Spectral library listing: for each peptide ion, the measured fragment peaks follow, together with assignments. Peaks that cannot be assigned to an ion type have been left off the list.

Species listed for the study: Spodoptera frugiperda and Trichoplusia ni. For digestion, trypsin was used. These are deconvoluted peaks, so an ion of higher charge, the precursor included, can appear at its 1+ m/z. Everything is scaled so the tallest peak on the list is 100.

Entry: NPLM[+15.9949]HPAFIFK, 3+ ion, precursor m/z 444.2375
110.0716 | 55 <imm. H>
120.0810 | 93 <imm. F>
129.1024 | 100 <y_1-H2O>
130.0864 | 53 <y_1-NH3>
147.1128 | 90 <y_1>
294.1812 | 89 <y_2>
316.1653 | 29 <int. PAF>
554.3337 | 21 <y_4>
625.3705 | 21 <y_5>
722.4236 | 97 <y_6>
859.4838 | 29 <y_7>
Certainty: 0.99

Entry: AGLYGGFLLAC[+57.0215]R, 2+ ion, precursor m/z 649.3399
120.0810 | 22 <imm. F>
129.0659 | 4 <b_2>
136.0758 | 66 <imm. Y>
175.1192 | 19 <y_1>
221.0921 | 5 <int. YG>
242.1502 | 22 <b_3>
262.1186 | 4 <int. GGF>
278.1139 | 6 <int. YGG>
318.1216 | 5 <y_2-NH3>
335.1474 | 5 <y_2>
375.2026 | 5 <int. GGFL>
389.1594 | 5 <y_3-NH3>
406.1861 | 16 <y_3>
519.2707 | 22 <y_4>
632.3566 | 19 <y_5>
779.4249 | 9 <y_6>
836.4442 | 23 <y_7>
893.4653 | 100 <y_8>
1056.5277 | 43 <y_9>
Certainty: 0.99

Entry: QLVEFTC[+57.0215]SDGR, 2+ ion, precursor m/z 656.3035
120.0811 | 18 <imm. F>
133.0432 | 7 <imm. C(cam)>
158.0926 | 8 <y_1-NH3>
175.1191 | 18 <y_1>
201.1236 | 11 <int. VE-CO>
214.1551 | 83 <a_2>
224.1395 | 57 <b_2-H2O>
225.1232 | 12 <b_2-NH3>
229.1180 | 27 <int. VE>
232.1405 | 100 <y_2>
242.1500 | 37 <b_2>
249.1235 | 10 <int. FT>
323.2076 | 14 <b_3-H2O>
324.1910 | 27 <b_3-NH3>
341.2189 | 19 <b_3>
434.1998 | 15 <y_4>
452.2513 | 10 <b_4-H2O>
453.2379 | 6 <b_4-NH3>
594.2300 | 29 <y_5>
695.2768 | 59 <y_6>
824.3364 | 6 <y_7-H2O>
842.3456 | 73 <y_7>
953.3764 | 22 <y_8-H2O>
971.3882 | 85 <y_8>
1070.4575 | 84 <y_9>
1183.5437 | 8 <y_10>
Certainty: 0.99

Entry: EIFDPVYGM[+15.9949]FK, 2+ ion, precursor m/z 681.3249
120.0808 | 97 <imm. F>
129.1022 | 20 <y_1-H2O>
136.0756 | 16 <imm. Y>
147.1126 | 15 <y_1>
169.1333 | 27 <int. PV-CO>
197.1282 | 35 <int. PV>
215.1387 | 100 <a_2>
225.1231 | 9 <b_2-H2O>
243.1330 | 19 <b_2>
263.1024 | 22 <int. FD>
294.1809 | 9 <y_2>
434.2386 | 13 <y_4-CH4SO>
498.2382 | 13 <y_4>
597.3028 | 24 <y_5-CH4SO>
661.3013 | 27 <y_5>
793.4229 | 48 <y_7-CH4SO>
857.4207 | 35 <y_7>
Certainty: 0.99